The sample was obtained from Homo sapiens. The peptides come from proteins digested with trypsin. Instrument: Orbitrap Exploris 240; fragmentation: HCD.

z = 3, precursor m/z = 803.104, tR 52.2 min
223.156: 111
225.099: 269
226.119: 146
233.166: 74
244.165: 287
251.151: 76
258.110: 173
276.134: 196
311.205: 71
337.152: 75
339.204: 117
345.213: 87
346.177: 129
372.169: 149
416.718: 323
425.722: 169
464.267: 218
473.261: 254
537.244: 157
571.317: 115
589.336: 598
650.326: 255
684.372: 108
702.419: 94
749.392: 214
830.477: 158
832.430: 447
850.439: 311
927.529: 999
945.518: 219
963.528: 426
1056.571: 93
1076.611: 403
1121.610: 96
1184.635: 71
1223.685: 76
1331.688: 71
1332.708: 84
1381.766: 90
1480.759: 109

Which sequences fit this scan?
HIGNDIVTIIFQEPGALPFTPK - firm

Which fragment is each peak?
244.165 is y2, 345.213 is y3, 589.336 is y5, 702.419 is y6, 830.477 is y8, 927.529 is y9, 464.267 is y9 2+, 1056.571 is y10, 1184.635 is y11, 1331.688 is y12, 251.151 is b2, 537.244 is b5, 650.326 is b6, 749.392 is b7, 850.439 is b8, 425.722 is b8 2+, 963.528 is b9, 1076.611 is b10, 1223.685 is b11, 1480.759 is b13, 571.317 is y5-H2O, 832.430 is b8-H2O, 416.718 is b8-H2O 2+, 945.518 is b9-H2O, 473.261 is b9-H2O 2+, 223.156 is a2, 226.119 is internal PGA, 258.110 is internal QE, 276.134 is internal FQ, 339.204 is internal PGAL, 346.177 is internal PFT

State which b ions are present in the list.
b2, b5, b6, b7, b8, b9, b10, b11 and b13.